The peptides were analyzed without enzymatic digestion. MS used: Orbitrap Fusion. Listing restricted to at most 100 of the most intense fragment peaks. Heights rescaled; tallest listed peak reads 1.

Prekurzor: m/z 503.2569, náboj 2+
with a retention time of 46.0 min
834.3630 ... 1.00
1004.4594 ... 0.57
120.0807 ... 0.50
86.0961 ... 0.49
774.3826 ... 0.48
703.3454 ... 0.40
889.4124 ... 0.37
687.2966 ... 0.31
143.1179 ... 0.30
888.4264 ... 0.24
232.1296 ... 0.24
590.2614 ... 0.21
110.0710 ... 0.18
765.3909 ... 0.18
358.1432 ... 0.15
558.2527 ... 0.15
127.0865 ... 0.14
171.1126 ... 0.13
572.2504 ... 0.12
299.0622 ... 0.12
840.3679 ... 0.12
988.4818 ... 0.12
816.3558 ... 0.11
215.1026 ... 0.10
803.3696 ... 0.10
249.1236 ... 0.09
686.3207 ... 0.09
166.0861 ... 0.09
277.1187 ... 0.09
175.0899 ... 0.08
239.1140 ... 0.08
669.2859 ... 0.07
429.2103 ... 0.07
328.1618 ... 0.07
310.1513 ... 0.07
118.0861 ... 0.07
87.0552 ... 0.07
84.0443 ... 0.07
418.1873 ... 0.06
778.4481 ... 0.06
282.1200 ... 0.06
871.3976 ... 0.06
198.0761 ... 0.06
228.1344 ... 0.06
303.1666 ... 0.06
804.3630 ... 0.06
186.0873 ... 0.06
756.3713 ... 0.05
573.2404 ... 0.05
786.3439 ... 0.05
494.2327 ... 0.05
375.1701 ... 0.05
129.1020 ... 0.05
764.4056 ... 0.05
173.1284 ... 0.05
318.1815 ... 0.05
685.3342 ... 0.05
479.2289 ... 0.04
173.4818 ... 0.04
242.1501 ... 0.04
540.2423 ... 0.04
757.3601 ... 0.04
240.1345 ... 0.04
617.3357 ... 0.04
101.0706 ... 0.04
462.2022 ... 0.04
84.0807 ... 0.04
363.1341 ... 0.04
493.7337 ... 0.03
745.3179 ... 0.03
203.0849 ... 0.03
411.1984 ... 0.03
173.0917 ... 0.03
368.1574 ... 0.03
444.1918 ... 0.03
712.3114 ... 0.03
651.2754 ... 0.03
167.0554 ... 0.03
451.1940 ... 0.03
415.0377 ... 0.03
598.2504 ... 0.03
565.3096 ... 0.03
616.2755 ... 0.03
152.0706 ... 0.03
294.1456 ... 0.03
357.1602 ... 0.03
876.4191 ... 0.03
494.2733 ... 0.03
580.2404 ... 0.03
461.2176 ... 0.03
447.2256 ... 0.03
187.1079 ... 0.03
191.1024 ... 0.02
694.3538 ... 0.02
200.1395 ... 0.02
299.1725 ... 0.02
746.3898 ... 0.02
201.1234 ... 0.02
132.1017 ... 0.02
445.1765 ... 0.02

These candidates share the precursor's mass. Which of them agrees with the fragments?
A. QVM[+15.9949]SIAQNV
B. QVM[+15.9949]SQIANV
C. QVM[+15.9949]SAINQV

It is B, QVM[+15.9949]SQIANV. b and y ion matches: 7 for A, 10 for B and 5 for C.

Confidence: high, 99%
Matched peaks:
  84.0443 imm Q-NH3
  86.0961 imm L/I
  87.0552 imm N
  101.0706 a1+
  118.0861 y1+
  200.1395 a2+
  215.1026 y2-NH3+
  228.1344 b2+
  232.1296 y2+
  299.1725 int. IAN
  303.1666 y3+
  357.1602 b3-H2O+
  358.1432 b3-NH3+
  363.1341 int. M[+15.9949]SQ
  375.1701 b3+
  444.1918 b4-H2O+
  445.1765 b4-NH3+
  462.2022 b4+
  572.2504 b5-H2O+
  573.2404 b5-NH3+
  590.2614 b5+
  685.3342 b6-H2O+
  686.3207 b6-NH3+
  703.3454 b6+
  746.3898 a7+
  756.3713 b7-H2O+
  757.3601 b7-NH3+
  774.3826 b7+
  871.3976 b8-NH3+
  888.4264 b8+